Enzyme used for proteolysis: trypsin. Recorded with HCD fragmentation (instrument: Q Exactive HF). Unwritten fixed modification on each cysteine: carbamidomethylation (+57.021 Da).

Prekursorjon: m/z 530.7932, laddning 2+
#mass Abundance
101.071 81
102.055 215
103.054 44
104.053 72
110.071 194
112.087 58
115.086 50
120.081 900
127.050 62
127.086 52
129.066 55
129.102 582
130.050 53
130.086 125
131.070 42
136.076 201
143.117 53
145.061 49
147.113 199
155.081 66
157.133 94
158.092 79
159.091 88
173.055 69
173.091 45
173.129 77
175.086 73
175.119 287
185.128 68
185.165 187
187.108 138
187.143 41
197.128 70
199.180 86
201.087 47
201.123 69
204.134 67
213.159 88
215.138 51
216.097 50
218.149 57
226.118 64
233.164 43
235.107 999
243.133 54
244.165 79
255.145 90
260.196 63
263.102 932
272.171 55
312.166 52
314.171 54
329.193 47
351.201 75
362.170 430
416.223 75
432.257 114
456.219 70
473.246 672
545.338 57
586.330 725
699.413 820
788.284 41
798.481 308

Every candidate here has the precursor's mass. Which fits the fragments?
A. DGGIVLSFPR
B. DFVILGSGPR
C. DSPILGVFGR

Option B, DFVILGSGPR. Matches (b and y ions) = 3 for A, 10 for B and 1 for C.

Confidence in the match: very strong, 99%
Ion assignments:
| m/z | ion |
|---|---|
| 235.107 | a2 |
| 263.102 | b2 |
| 120.081 | F immonium |
| 699.413 | y7 |
| 586.330 | y6 |
| 473.246 | y5 |
| 362.170 | b3 |
| 798.481 | y8 |
| 175.119 | y1 |
| 185.165 | VI-CO internal |
| 255.145 | y2-NH3 |
| 213.159 | VI internal |
| 158.092 | y1-NH3 |
| 416.223 | y4 |
| 456.219 | y5-NH3 |
| 155.081 | GP internal |
| 127.050 | GS-H2O internal |
| 112.087 | R-NH3 immonium |
| 272.171 | y2 |
| 127.086 | GP-CO internal |
| 312.166 | y3-NH3 |
| 145.061 | GS internal |
| 329.193 | y3 |